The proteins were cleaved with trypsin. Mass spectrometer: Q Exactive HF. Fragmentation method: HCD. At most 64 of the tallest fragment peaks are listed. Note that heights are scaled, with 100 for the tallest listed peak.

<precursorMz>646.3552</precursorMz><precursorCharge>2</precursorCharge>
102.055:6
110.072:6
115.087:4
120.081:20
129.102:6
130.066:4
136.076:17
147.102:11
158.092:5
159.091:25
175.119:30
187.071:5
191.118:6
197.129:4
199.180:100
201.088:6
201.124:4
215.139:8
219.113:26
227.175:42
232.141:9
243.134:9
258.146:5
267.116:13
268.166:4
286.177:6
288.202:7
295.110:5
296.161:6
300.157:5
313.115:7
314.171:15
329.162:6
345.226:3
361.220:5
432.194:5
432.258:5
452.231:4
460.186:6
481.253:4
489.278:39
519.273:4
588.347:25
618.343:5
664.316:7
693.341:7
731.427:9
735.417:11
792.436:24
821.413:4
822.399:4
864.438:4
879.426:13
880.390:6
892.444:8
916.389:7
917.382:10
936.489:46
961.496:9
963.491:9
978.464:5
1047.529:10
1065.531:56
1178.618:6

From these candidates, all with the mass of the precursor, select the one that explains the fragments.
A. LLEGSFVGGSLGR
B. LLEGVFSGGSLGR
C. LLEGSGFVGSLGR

LLEGSGFVGSLGR, choice C.

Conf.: 99%
Annotated peaks: 199.180: a2; 1065.531: y11; 936.489: y10; 227.175: b2; 489.278: y5; 175.119: y1; 588.347: y6; 792.436: y8; 120.081: imm F; 735.417: y7; 1047.529: y11-H2O; 243.134: int(LE); 232.141: y2; 215.139: int(LE-CO); 1178.618: y12; 102.055: imm E; 158.092: y1-NH3; 187.071: int(EG); 432.258: y4; 258.146: int(GSL); 300.157: int(LEG); 201.124: int(SL); 345.226: y3